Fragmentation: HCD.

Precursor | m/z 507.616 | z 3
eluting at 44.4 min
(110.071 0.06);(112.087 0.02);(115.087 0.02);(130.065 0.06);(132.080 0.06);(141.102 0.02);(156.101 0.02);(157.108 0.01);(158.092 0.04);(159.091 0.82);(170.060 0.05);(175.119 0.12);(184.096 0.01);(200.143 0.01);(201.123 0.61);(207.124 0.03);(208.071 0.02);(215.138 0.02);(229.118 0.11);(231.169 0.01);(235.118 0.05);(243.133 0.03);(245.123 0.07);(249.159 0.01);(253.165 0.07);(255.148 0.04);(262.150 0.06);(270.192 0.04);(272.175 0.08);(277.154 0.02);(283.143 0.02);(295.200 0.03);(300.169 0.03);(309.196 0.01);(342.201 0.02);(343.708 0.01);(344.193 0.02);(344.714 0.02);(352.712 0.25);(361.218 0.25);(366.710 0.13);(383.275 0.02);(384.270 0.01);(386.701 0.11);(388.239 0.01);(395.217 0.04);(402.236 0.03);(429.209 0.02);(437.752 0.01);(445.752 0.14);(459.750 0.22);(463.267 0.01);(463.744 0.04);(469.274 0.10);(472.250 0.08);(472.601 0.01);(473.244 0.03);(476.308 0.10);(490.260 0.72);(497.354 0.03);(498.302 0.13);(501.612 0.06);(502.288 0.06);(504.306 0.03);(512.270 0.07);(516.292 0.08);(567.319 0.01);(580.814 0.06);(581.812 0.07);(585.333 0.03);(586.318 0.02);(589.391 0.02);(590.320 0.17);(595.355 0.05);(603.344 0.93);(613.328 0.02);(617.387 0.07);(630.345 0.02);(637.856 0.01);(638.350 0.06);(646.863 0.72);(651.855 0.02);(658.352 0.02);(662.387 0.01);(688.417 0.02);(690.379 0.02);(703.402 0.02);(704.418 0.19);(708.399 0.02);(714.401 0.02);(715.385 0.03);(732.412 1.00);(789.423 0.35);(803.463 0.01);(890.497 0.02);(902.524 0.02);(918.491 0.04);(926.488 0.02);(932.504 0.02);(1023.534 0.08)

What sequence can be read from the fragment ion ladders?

A neutral mass of 1519.826 Da follows from the precursor at m/z 507.616 with charge 3+.

y series, read from the C-terminus, starting from water plus a proton (19.018):
y1 175.119: +156.101 = R
y2 262.150: +87.031 = S
y3 361.218: +99.068 = V
y4 490.260: +129.042 = E
y5 603.344: +113.084 = L/I
y6 789.423: +186.079 = W
y7 926.488: +137.065 = H
y8 1023.534: +97.046 = P
Gap from the last y ion to MH+: 497.30 = an unresolved gap

b-ion ladder, read starting at the N-terminus, from a single proton (1.007):
b2 229.118: +228.111 = tentatively D + L/I, or E + V, or M + P, order unknown
b3 342.201: +113.083 = L/I
b4 498.302: +156.101 = R
b5 595.355: +97.053 = P
b6 732.412: +137.057 = H
b7 918.491: +186.079 = W

That gives (228.111 Da)LRPHWLEVSR; these steps do not settle the rest. Any L could be I.

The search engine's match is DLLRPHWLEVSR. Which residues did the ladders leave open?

Gap 228.111 -> DL (228.111)
Its calculated mass is 1519.826 Da, and the precursor gives 1519.826.

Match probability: 99%
Ion assignments:
175.119  y1
262.150  y2
361.218  y3
490.260  y4
603.344  y5
789.423  y6
395.217  y6++
926.488  y7
463.744  y7++
1023.534  y8
512.270  y8++
590.320  y9++
646.863  y10++
703.402  y11++
469.274  y11+++
229.118  b2
342.201  b3
498.302  b4
595.355  b5
732.412  b6
366.710  b6++
918.491  b7
459.750  b7++
516.292  b8++
580.814  b9++
630.345  b10++
157.108  y1-H2O
158.092  y1-NH3
245.123  y2-NH3
344.193  y3-NH3
472.250  y4-H2O
585.333  y5-H2O
586.318  y5-NH3
386.701  y6-NH3++
581.812  y9-NH3++
637.856  y10-H2O++
638.350  y10-NH3++
714.401  b6-H2O
715.385  b6-NH3
201.123  a2
704.418  a6
890.497  a7
501.612  precursor-H2O+++
207.124  int. PH-CO
215.138  int. LE-CO
235.118  int. PH
243.133  int. LE
270.192  int. LR
272.175  int. WL-CO
300.169  int. WL
383.275  int. LLR
429.209  int. WLE
504.306  int. LRPH
110.071  immonium H
112.087  immonium R-NH3
159.091  immonium W